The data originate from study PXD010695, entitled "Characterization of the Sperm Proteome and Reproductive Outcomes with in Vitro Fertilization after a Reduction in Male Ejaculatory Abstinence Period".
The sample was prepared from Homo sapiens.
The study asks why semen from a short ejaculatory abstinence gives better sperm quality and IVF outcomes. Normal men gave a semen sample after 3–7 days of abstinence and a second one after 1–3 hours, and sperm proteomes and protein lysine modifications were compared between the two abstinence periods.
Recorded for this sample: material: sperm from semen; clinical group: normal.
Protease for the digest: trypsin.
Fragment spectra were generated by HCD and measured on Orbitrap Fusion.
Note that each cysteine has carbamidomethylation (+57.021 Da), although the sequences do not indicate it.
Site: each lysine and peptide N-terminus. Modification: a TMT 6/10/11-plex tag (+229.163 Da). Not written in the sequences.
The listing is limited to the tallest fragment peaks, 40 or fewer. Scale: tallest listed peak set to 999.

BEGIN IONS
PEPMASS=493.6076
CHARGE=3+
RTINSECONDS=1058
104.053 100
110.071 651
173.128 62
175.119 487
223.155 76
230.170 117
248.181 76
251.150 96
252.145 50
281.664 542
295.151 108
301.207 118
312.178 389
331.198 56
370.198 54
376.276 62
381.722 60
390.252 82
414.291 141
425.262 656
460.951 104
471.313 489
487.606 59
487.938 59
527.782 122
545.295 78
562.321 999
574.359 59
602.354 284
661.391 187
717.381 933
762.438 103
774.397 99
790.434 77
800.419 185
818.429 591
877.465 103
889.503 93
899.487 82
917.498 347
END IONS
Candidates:
  ALGMDTVHIHR (prob. 99%)
Molecular formula: C61[13C]4H108N19[15N]O17S; Matched intensity: 93%; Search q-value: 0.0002; Protein's organism: Homo sapiens
Annotation: 562.321 [y4] | 717.381 [b5] | 425.262 [y3] | 110.071 [imm(H)] | 818.429 [b6] | 281.664 [y4++] | 471.313 [b3] | 175.119 [y1] | 312.178 [y2] | 917.498 [b7] | 602.354 [b4] | 661.391 [y5] | 800.419 [b6-H2O] | 414.291 [b2] | 527.782 [b8++] | 301.207 [b1] | 230.170 [intact tag] | 295.151 [y2-NH3] | 877.465 [y7] | 762.438 [y6] | 104.053 [imm(M)] | 251.150 [int(HI)] | 889.503 [a7] | 899.487 [b7-H2O] | 545.295 [y4-NH3] | 790.434 [a6] | 223.155 [int(HI-CO)] | 381.722 [y6++] | 574.359 [a4] | 487.938 [precursor-H2O+++ M+1] | 487.606 [precursor-H2O+++] | 331.198 [y5++]